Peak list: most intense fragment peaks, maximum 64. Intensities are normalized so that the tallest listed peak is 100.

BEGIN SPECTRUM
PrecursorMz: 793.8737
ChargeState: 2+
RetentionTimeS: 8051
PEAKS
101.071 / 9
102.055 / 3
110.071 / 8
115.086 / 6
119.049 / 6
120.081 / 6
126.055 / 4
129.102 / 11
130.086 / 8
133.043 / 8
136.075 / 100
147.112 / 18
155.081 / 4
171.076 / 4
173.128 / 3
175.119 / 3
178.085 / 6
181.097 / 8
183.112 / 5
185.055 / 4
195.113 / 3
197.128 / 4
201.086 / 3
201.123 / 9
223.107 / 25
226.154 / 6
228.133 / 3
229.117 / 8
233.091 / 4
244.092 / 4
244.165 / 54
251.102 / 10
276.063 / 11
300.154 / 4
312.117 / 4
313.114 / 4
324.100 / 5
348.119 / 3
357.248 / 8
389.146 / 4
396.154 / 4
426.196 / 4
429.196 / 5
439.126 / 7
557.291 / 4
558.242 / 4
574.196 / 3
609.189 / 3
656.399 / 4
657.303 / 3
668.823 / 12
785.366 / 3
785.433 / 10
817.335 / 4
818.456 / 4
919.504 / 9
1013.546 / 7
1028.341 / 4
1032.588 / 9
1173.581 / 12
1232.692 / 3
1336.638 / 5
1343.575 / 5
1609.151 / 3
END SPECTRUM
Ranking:
#1 YSYC(+57.02)DIEAEVIPK	confident
Molecular formula: C71H107N15O24S; Precursor error: -0.4 ppm; Matched intensity: 70%; Bonds covered: 8 of 12; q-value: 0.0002; Organism: Brugia malayi; Observed mass: 1585.733 Da
Explained peaks:
* 102.055 = imm E
* 129.102 = y1-H2O+
* 130.086 = y1-NH3+
* 133.043 = imm C(cam)
* 136.075 = imm Y
* 147.112 = y1+
* 201.086 = int(EA)
* 201.123 = int(DI-CO)
* 223.107 = a2+
* 226.154 = y2-H2O+
* 229.117 = int(DI)
* 233.091 = b2-H2O+
* 244.165 = y2+
* 251.102 = b2+
* 276.063 = int(C(+57.02)D)
* 300.154 = int(AEV)
* 324.100 = int(YC(+57.02))
* 357.248 = y3+
* 389.146 = int(C(+57.02)DI)
* 396.154 = b3-H2O+
* 429.196 = int(DIEA)
* 439.126 = int(YC(+57.02)D)
* 574.196 = b4+
* 656.399 = y6+
* 668.823 = y11++
* 785.433 = y7+
* 1013.546 = y9+
* 1173.581 = y10+
* 1336.638 = y11+
* 1343.575 = b11+

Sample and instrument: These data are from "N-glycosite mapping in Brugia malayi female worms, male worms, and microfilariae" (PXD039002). The biological source of the sample is Brugia malayi. The sample: material: whole worms; time: adult male; treatment: PNGase F deglycosylation in 18O water; extract: total tryptic peptides (no enrichment). Proteolytic enzyme: trypsin. MS used: Q Exactive.